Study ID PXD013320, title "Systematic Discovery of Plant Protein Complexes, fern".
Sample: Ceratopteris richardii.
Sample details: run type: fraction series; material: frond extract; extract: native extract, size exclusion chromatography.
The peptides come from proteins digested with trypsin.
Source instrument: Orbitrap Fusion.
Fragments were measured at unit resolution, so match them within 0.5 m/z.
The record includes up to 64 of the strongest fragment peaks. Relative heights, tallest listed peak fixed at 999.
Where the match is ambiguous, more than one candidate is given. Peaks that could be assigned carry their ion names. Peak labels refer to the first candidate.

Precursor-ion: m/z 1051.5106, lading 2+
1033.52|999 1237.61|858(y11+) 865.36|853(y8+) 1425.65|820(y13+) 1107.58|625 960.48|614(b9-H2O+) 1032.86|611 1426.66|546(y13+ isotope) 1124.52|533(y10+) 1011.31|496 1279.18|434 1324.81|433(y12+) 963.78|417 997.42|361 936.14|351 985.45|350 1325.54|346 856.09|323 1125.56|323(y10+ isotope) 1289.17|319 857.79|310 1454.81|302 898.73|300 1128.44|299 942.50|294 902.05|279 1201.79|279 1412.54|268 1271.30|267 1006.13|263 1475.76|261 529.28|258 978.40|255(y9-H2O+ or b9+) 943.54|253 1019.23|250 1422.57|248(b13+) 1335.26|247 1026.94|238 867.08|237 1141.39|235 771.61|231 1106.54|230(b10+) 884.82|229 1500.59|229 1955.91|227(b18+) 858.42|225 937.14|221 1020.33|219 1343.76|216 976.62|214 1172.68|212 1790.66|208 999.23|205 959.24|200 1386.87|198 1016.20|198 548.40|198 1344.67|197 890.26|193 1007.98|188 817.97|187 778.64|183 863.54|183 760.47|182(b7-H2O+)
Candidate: ELYSALTSIQMGQSADIM(ox)K
Match confidence: 0.80
Not ruled out: ELYSALTSIQM(ox)GQSADIMK (confidence 0.05)
The fragments leave the site open.
Protein: Branched-chain-amino-acid aminotransferase (KP509_24G004000, A0A8T2RS54)
Protein's organism: Ceratopteris richardii
Neutral mass: 2101.007 Da